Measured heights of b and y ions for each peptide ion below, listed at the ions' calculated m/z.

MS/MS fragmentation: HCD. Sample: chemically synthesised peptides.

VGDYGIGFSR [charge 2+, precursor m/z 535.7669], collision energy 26
157.0972;20.0 b2
175.1190;3.0 y1
262.1510;9.0 y2
272.1241;52.0 b3
400.2085;5.0 y7++
409.2194;8.0 y3
435.1874;7.0 b4
457.7220;2.0 y8++
466.2408;90.0 y4
486.2327;1.0 y9++
492.2089;12.0 b5
579.3250;26.0 y5
605.2930;10.0 b6
636.3464;100.0 y6
799.4097;37.0 y7
809.3828;1.0 b8
914.4366;34.0 y8
971.4581;63.0 y9

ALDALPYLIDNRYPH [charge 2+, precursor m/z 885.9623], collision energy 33
156.0768;6.0 y1
185.1284;18.0 b2
253.1295;12.0 y2
300.1554;84.0 b3
371.1925;67.0 b4
416.1928;1.0 y3
484.2766;6.0 b5
514.2696;3.0 y8++
572.2939;2.0 y4
595.8013;4.0 y9++
644.3276;35.0 y10++
686.3369;30.0 y5
700.8697;4.0 y11++
744.3926;1.0 b7
801.3638;14.0 y6
914.4479;16.0 y7
1027.5320;12.0 y8
1190.5953;8.0 y9
1287.6481;100.0 y10
1355.7318;1.0 b12
1400.7321;4.0 y11
1518.7952;1.0 b13
1586.7961;1.0 y13

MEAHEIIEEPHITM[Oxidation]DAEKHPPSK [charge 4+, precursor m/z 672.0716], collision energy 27
428.2504;60.0 y4
447.2456;40.0 y8++
535.2681;100.0 y14+++
739.7001;20.0 y19+++
802.3985;20.0 y14++
896.8976;20.0 b15++
953.4397;20.0 b8
1082.4823;40.0 b9

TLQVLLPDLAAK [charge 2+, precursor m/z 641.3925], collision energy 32
147.1128;3.0 y1
215.1390;24.0 b2
218.1499;5.0 y2
289.1870;8.0 y3
307.6790;2.0 y6++
343.1976;41.0 b3
364.2211;2.0 y7++
402.2711;16.0 y4
442.2660;14.0 b4
517.2980;3.0 y5
555.3501;5.0 b5
614.3508;100.0 y6
668.4341;1.0 b6
727.4349;42.0 y7
840.5189;61.0 y8
939.5873;37.0 y9
1067.6459;14.0 y10

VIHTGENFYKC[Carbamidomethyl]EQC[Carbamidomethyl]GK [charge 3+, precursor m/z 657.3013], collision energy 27
147.1128;6.4 y1
204.1343;10.6 y2
213.1598;14.9 b2
350.2187;38.3 b3
364.1649;14.9 y3
391.1520;4.3 y6++
451.2664;6.4 b4
455.1995;10.6 y7++
492.2235;8.5 y4
536.7311;6.4 y8++
610.2654;4.3 y9++
621.2661;8.5 y5
637.3304;4.3 b6
667.2868;10.6 y10++
731.8081;2.1 y11++
751.3734;8.5 b7
760.3188;36.2 y12++
781.2968;40.4 y6
810.8427;91.5 y13++
879.3721;100.0 y14++
898.4418;12.8 b8
909.3917;21.3 y7
935.9142;4.3 y15++
1061.5051;8.5 b9
1072.4551;8.5 y8
1519.6304;2.1 y12

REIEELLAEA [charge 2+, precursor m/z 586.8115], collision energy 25
219.0975;19.0 y2
290.1347;17.0 y3
329.1638;1.0 b5++
385.7058;21.0 b6++
399.2350;1.0 b3
403.2187;4.0 y4
442.2478;60.0 b7++
477.7664;42.0 b8++
516.3028;1.0 y5
528.2776;4.0 b4
542.2877;7.0 b9++
657.3203;16.0 b5
770.4043;75.0 b6
883.4883;97.0 b7
954.5255;100.0 b8
1083.5681;5.0 b9